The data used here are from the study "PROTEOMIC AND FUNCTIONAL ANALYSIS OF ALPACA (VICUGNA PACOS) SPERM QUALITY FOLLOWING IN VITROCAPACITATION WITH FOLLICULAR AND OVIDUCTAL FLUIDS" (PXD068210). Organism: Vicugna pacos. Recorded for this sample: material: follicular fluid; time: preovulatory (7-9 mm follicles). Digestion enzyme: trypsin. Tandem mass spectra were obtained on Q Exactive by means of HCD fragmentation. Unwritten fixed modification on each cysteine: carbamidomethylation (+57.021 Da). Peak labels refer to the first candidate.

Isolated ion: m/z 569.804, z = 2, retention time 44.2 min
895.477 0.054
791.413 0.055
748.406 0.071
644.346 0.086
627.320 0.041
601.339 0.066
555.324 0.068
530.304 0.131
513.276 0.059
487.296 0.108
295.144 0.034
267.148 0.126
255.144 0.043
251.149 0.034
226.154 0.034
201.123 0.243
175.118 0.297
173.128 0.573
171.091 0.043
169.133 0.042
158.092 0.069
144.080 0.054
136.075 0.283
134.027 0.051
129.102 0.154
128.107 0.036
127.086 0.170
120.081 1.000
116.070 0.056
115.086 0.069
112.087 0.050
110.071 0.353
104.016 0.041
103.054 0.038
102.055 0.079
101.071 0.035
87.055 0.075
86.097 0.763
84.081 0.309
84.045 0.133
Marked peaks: {"120.081": "Imm-F", "86.097": "Imm-L/I", "173.128": "a2", "175.118": "y1", "201.123": "b2", "530.304": "y4", "267.148": "FF-CO internal", "644.346": "y5", "87.055": "Imm-N", "158.092": "y1-NH3", "513.276": "y4-NH3", "791.413": "y6", "112.087": "Imm-R-NH3", "627.320": "y5-NH3", "295.144": "FF internal"}
Peptide: SLFFNPK[+43.0058]SR (90%)
Mods: carbamylation on K7 | Chemical formula: C52H79N15O14 | Backbone bonds with an ion: 5 of 8 | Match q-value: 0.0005 | From protein: Clusterin (CLU, A0A6I9I5V7) | Location: 215-223 | Species: Vicugna pacos | Measured neutral mass: 1137.593 Da | Residues the ladder does not order: S1-L2, P6-S8